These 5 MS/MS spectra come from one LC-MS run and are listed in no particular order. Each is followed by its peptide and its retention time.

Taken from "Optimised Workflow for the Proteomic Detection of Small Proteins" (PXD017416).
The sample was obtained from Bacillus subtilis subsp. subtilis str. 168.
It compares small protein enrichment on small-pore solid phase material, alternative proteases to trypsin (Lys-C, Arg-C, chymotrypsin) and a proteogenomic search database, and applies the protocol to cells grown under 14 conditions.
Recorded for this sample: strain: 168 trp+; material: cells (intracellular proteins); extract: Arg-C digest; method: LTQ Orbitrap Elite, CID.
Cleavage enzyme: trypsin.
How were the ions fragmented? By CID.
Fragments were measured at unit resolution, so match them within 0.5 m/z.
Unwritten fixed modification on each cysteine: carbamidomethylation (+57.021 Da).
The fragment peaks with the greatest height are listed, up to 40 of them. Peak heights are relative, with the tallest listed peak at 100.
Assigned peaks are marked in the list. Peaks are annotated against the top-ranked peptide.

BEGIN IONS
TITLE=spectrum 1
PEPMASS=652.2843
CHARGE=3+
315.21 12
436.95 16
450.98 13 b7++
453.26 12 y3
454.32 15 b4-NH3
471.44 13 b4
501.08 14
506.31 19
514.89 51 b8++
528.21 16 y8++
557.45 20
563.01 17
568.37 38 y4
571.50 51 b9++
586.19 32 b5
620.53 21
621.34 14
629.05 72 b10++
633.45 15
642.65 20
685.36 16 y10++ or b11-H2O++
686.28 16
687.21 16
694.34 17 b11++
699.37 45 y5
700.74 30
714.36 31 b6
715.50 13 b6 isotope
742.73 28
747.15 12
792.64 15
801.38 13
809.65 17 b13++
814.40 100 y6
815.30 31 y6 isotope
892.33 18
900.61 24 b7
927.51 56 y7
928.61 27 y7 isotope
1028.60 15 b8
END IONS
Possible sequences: {"KNDIDQWQLDMDDYR": "99%"}
Recorded at 40.8 min

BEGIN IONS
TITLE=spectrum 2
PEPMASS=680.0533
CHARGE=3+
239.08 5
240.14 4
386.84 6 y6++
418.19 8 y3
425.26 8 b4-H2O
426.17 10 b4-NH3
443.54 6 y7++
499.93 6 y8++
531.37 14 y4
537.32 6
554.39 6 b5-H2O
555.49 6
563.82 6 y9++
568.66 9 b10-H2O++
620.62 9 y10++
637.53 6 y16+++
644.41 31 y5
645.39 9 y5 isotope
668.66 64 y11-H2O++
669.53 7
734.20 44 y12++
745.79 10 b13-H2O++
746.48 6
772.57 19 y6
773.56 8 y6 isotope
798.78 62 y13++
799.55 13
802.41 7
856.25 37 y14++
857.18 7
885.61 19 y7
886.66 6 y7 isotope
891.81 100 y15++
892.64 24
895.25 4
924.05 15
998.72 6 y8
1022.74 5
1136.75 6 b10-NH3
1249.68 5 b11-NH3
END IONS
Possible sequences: {"QKADELNLQILKLINER": "99%"}
Recorded at 46.1 min

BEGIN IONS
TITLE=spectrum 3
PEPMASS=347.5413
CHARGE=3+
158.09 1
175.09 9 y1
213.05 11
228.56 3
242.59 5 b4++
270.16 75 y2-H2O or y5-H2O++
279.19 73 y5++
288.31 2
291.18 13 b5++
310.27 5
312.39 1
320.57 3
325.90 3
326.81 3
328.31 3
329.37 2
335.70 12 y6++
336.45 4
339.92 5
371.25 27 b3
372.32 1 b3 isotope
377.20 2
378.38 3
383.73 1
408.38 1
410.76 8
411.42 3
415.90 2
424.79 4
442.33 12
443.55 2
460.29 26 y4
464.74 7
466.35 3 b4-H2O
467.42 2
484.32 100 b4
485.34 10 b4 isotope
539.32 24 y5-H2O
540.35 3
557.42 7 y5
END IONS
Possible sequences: {"KLELPDGIR": "99%"}
Recorded at 28.2 min

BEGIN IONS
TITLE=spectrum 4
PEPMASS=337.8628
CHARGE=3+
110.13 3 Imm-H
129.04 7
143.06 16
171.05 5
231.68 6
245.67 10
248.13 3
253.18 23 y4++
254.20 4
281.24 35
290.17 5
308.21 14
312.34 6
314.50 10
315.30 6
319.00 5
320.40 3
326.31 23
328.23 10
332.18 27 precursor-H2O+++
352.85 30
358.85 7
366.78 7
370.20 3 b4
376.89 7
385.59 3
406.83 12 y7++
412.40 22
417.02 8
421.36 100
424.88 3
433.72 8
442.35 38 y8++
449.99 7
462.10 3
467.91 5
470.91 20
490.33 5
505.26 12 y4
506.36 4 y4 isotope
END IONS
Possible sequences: {"KAGIHPNFK": "99%"}
Recorded at 9.8 min

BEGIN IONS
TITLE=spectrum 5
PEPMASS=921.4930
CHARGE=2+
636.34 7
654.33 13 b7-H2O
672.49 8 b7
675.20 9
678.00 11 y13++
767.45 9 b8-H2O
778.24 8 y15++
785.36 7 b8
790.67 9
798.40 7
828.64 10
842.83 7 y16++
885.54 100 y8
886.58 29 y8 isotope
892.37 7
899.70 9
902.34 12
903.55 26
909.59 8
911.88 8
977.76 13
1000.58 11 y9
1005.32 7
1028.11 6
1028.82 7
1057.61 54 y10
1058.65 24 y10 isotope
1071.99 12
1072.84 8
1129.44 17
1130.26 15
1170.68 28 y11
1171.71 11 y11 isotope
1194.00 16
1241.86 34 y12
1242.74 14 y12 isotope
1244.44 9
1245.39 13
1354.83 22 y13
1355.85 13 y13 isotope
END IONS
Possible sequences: {"TGETVIAIGDPLGKDLSR": "99%"}
Recorded at 41.5 min